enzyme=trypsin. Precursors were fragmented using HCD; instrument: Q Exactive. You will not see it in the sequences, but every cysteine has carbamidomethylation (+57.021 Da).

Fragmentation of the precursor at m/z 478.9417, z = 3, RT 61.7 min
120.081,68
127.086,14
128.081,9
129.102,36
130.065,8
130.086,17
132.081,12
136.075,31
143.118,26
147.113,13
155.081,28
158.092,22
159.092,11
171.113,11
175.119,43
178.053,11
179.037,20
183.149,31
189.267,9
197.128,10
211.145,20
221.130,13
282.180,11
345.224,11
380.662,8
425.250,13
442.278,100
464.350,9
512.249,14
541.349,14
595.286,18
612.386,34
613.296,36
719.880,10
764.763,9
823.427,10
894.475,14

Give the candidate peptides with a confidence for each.
REPETPLAVPGLR
Reliability: 99%

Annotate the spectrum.
442.28 y4, 175.12 y1, 613.30 b5, 612.39 y6, 183.15 PL-CO internal, 155.08 PG internal, 143.12 AV-CO internal, 158.09 y1-NH3, 211.15 PL internal, 595.29 b5-H2O, 541.35 y5, 894.48 b8, 512.25 b4, 127.09 PG-CO internal, 425.25 y4-NH3, 282.18 PLA internal, 171.11 AV internal, 345.22 y3, 823.43 b7, 197.13 VP internal

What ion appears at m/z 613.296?
m/z 613.296 is identified as b5, representing the first 5 residues (REPET), charge 1+.